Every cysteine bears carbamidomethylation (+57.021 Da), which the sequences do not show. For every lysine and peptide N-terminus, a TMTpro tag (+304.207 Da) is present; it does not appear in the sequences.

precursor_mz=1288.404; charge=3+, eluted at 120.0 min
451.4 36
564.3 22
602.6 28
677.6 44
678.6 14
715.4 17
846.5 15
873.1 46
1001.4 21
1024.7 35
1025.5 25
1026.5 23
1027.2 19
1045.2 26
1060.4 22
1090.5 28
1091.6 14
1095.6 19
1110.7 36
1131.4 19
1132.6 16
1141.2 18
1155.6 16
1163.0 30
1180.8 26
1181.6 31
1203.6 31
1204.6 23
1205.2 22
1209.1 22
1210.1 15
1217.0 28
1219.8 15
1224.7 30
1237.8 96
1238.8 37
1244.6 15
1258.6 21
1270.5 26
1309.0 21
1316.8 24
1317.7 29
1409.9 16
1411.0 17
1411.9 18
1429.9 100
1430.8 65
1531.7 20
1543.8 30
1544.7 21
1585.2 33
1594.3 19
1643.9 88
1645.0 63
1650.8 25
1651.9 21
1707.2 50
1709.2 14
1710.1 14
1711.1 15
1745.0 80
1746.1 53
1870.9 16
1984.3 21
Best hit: SENVQDLLLLDVTPLSLGIETAGGVM[+15.9949]TVLIK (prob. 0.99)
Modifications: oxidation on M26; Backbone bonds with an ion: 13 of 30; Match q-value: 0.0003; Protein match: Heat shock cognate 71 kDa protein (HSPA8, P11142); Organism: Homo sapiens; Residues the ladder does not order: S1-L7, D11-V12, P14-E20, T21-A22, G24-V25, M26-V28
Fragment assignments: [(451.4, "y1"), (564.3, "y2"), (602.6, "b8^2"), (677.6, "y3"), (678.6, "y3 iso1"), (873.1, "b13^2"), (1024.7, "y6"), (1025.5, "y6 iso1"), (1060.4, "y18^2"), (1090.5, "b7"), (1091.6, "b7 iso1"), (1110.7, "y19^2"), (1180.8, "y8"), (1203.6, "b8"), (1204.6, "b8 iso1"), (1219.8, "y9-H2O"), (1237.8, "y9"), (1238.8, "y9 iso1"), (1316.8, "b9"), (1409.9, "y11"), (1411.0, "y11 iso1"), (1429.9, "b10"), (1430.8, "b10 iso1"), (1585.2, "b28-H2O^2"), (1594.3, "b28^2"), (1643.9, "b12"), (1645.0, "b12 iso1"), (1650.8, "b29^2"), (1707.2, "b30^2"), (1745.0, "b13"), (1746.1, "b13 iso1")]

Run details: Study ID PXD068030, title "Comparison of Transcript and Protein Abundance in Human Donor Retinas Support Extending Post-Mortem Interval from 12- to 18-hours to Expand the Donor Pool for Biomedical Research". organism=Homo sapiens. Recorded for this sample: material: retina (macular punch inferior to fovea); mixed in multiplex: post-mortem interval 12 h and 18 h, 7 donors; fraction: high pH fraction 32% acetonitrile. Proteins were cut into peptides with trypsin. Mass spectrometer Orbitrap Eclipse, fragmentation CID. Fragment m/z values are accurate only to about 0.5.